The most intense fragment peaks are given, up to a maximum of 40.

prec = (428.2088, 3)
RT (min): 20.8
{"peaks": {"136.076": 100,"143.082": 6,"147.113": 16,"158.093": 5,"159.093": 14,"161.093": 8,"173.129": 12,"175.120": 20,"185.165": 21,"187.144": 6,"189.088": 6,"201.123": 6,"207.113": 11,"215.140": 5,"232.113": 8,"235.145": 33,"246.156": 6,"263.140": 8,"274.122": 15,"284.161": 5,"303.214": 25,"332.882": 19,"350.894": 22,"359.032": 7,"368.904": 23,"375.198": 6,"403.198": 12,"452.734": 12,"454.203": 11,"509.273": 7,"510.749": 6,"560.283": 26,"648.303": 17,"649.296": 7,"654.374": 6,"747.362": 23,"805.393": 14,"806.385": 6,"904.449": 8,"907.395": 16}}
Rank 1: YVLC(+57.02)VDDDKR, confident
Modifications: carbamidomethylation on C4 | Molecular formula: C54H87N15O19S | Precursor mass error: +1.7 ppm | Explained intensity: 52% | Backbone bonds with an ion: 7 of 9 | Neutral mass: 1281.605 Da
Ion assignments: Y immonium 136.076; y1-NH3 158.093; y1 175.120; a2 235.145; b2 263.140; internal LC(+57.02) 274.122; y2 303.214; y7++ 454.203; y8++ 510.749; y9++ 560.283; y5 648.303; y6 747.362; y7 907.395

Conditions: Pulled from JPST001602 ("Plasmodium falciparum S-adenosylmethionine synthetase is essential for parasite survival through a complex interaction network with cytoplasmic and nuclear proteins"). The sample: organism: Plasmodium falciparum; strain: NF54; extract: streptavidin pull-down of biotinylated proteins; method: nanoLC-MS/MS Orbitrap Exploris 480 DDA positive mode. The proteins underwent trypsin digestion. Fragmentation was carried out by HCD.